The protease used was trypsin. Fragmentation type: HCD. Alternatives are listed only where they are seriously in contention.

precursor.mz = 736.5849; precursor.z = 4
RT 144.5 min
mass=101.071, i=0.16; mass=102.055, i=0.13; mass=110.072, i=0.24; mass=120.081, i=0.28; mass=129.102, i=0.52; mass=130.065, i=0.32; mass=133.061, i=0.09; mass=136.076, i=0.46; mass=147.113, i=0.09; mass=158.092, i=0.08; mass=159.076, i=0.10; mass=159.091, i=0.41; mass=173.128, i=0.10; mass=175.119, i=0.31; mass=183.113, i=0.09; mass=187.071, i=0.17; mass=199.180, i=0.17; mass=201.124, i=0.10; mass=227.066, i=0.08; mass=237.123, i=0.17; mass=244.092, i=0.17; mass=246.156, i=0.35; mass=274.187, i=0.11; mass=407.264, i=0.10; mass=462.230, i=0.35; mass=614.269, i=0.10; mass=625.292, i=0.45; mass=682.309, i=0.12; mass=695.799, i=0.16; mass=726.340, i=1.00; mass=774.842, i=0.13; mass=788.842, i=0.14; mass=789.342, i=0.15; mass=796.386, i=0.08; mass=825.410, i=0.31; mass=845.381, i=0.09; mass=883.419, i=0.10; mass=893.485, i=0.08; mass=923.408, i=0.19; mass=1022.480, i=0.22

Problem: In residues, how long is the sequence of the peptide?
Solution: Its length is 24 residues.

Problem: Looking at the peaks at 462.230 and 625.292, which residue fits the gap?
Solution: Difference 163.062, in line with tyrosine (Y) (residue mass 163.063).

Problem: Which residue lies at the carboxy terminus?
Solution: Arginine (R)

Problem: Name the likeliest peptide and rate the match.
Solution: KGWTWHSPSC[Carbamidomethyl]YWLGEDQVTYSEAR (prob. 0.99)

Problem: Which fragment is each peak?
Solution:
101.071 Q immonium
102.055 E immonium
110.072 H immonium
136.076 Y immonium
158.092 y1-NH3+
159.076 int. GE-CO
159.091 W immonium
173.128 int. VT-CO
175.119 y1+
183.113 int. VT-H2O
187.071 int. GE
201.124 int. VT
244.092 int. DQ
246.156 y2+
462.230 y4+
614.269 b10++
625.292 y5+
695.799 b11++
726.340 y6+
788.842 b12++
789.342 b12++ 13C
796.386 b6+
825.410 y7+
845.381 b13++
883.419 b7+

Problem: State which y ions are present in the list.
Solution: y1, y2, y4, y5, y6 and y7.